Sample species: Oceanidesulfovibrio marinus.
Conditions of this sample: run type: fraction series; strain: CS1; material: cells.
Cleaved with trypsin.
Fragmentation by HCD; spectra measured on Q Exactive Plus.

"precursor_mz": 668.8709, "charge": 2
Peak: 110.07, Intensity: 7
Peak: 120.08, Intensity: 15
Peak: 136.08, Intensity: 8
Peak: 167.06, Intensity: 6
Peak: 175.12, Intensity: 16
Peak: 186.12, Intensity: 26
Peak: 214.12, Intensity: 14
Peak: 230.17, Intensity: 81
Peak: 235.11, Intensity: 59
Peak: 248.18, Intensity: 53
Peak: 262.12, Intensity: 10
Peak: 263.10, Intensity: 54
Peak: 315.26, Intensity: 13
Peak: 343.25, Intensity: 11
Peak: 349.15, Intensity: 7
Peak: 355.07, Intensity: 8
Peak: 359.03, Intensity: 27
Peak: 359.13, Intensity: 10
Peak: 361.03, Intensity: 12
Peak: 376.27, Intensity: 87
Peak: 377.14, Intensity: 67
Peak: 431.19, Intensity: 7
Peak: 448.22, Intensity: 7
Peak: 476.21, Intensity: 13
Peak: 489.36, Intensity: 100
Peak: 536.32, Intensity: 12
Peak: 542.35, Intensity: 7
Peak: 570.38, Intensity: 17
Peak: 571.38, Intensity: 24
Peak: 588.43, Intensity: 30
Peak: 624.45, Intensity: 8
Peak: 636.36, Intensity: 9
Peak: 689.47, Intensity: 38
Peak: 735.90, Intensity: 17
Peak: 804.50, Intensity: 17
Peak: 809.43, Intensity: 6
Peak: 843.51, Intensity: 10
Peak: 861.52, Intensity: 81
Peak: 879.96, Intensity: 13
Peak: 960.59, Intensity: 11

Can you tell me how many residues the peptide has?
It has 10 residues.

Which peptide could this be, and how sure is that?
DFNVGDTVIK[+229.1629] (99%)

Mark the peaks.
y_2 = 489.36; y_1 = 376.27; whole tag = 230.17; y_6 = 861.52; b_3 = 377.14; a_2 = 235.11; b_2 = 263.10; y_4 = 689.47; y_3 = 588.43; int NV-CO = 186.12; y_5 = 804.50; imm. F = 120.08; int NV = 214.12; b_4 = 476.21; y_7 = 960.59; int FN = 262.12; y_6-H2O = 843.51; b_3-H2O = 359.13; a_4 = 448.22; a_3 = 349.15

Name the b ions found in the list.
b2, b3 and b4.